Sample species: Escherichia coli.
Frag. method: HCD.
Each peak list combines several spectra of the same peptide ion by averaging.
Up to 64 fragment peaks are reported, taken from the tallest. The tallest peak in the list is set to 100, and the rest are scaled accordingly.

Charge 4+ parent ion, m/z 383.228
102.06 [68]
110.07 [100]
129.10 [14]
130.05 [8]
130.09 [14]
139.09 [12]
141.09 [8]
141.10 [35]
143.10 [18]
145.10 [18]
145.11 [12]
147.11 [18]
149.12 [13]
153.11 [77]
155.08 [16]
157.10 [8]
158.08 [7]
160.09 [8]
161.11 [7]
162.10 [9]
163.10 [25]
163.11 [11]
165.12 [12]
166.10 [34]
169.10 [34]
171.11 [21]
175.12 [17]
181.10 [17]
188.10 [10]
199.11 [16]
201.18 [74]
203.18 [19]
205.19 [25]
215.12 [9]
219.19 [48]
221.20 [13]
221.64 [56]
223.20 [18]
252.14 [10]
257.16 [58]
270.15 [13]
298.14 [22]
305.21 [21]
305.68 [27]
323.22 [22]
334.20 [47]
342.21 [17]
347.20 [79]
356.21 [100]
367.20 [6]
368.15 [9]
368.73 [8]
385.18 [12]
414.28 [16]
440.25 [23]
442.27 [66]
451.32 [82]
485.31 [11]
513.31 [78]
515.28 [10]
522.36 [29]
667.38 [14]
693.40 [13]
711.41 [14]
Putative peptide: [+304.2054]-HAPTPAEAK[+304.2054] (0.99)
Elemental formula: C54[13C]14H112N18[15N]2O19
Calculated mass: 1528.8823 Da
Matched intensity: 59%
From protein: DNA gyrase subunit A (gyrA, P0AES4)
Location: 399-407
Species: Escherichia coli
Residues whose order the peaks leave open: P5-A6
Fragment assignments: 451.32: y1, 522.36: y2, 442.27: b1, 221.64: b1^2, 513.31: b2, 257.16: b2^2, 305.68: b3^2, 711.41: b4, 356.21: b4^2, 440.25: b6^2, 693.40: b4-H2O, 347.20: b4-H2O^2, 414.28: a1, 485.31: a2, 141.10: int. AP-CO, 169.10: int. AP, 171.11: int. PT-CO, 181.10: int. PT-H2O, 199.11: int. PT, 252.14: int. APT-H2O, 270.15: int. APT, 298.14: int. PAE, 367.20: int. APTP, 102.06: imm E, 110.07: imm H, 305.21: intact tag